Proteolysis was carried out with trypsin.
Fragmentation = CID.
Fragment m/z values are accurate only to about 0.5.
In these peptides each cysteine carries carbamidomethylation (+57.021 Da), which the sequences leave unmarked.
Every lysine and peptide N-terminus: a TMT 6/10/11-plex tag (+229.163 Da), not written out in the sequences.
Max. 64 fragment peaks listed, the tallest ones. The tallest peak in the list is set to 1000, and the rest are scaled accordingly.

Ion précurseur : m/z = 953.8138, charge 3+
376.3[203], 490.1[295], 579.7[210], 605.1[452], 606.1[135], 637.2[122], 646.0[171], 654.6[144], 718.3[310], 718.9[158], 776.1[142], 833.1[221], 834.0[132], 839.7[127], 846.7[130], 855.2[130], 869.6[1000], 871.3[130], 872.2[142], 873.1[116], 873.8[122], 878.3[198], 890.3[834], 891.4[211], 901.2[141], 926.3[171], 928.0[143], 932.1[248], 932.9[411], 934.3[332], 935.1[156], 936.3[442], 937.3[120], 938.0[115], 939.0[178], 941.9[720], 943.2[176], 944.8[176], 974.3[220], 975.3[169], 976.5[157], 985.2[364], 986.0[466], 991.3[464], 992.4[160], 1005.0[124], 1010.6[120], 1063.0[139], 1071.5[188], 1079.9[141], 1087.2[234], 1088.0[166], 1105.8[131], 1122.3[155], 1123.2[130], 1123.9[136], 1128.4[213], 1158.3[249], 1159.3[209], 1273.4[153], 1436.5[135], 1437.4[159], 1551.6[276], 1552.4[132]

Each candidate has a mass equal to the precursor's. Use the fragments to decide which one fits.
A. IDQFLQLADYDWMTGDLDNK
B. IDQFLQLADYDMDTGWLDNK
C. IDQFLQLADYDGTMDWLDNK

It's A: IDQFLQLADYDWMTGDLDNK.

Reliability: 99%
Peak assignments: 376.3 y1+ | 490.1 y2+ | 605.1 y3+ | 606.1 y3+ M+1 | 654.6 y9++ | 718.3 y4+ | 718.9 b10++ | 776.1 b11++ | 833.1 y5+ | 834.0 y5+ M+1 | 869.6 b12++ | 890.3 y6+ | 891.4 y6+ M+1 | 974.3 b6+ or y7-NH3+ | 985.2 b14++ | 991.3 y7+ | 992.4 y7+ M+1 | 1005.0 b15-H2O++ | 1071.5 b16++ | 1122.3 y8+ | 1123.2 y8+ M+1 | 1128.4 y17-H2O++ or b17++ | 1158.3 b8+ | 1159.3 b8+ M+1 | 1273.4 b9+ | 1436.5 b10+ | 1551.6 b11+ | 1552.4 b11+ M+1